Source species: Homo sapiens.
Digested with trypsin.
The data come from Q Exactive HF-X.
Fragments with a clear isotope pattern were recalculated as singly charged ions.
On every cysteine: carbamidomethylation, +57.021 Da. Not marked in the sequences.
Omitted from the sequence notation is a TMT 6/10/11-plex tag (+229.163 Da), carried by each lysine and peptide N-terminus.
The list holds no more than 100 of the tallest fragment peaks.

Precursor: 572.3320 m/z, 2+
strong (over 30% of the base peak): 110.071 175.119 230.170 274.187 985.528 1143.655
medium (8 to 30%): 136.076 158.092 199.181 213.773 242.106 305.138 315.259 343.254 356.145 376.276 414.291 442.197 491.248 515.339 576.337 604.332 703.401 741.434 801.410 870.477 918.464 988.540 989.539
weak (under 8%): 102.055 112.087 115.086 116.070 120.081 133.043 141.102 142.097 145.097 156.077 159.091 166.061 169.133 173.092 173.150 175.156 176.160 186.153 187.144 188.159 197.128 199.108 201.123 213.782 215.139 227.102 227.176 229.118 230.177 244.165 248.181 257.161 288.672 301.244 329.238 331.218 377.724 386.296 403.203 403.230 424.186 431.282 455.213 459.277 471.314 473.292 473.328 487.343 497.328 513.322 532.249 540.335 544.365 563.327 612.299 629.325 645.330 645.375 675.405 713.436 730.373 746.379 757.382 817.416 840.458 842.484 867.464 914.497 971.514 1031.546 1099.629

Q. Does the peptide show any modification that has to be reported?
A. No, nothing to report.

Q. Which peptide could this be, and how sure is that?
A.
- IATPEEVR | 0.95

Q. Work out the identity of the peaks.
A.
175.119 y1
274.187 y2
403.230 y3
629.325 y5
730.373 y6
801.410 y7
343.254 b1
414.291 b2
515.339 b3
741.434 b5
870.477 b6
158.092 y1-NH3
257.161 y2-NH3
612.299 y5-NH3
497.328 b3-H2O
315.259 a1
386.296 a2
487.343 a3
713.436 a5
842.484 a6
563.327 prec-H2O^2+
1143.655 prec
356.145 internal-PEE
455.213 internal-PEEV
102.055 imm(E)
112.087 imm(R-NH3)
230.170 tag ion

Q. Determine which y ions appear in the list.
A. y1, y2, y3, y5, y6 and y7.

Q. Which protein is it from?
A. Bromodomain adjacent to zinc finger domain protein 2A (BAZ2A, Q9UIF9), residues 546 to 553.

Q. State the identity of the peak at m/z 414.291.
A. m/z 414.291 is assigned as b2, that is, the first 2 residues (IA), charge 1+.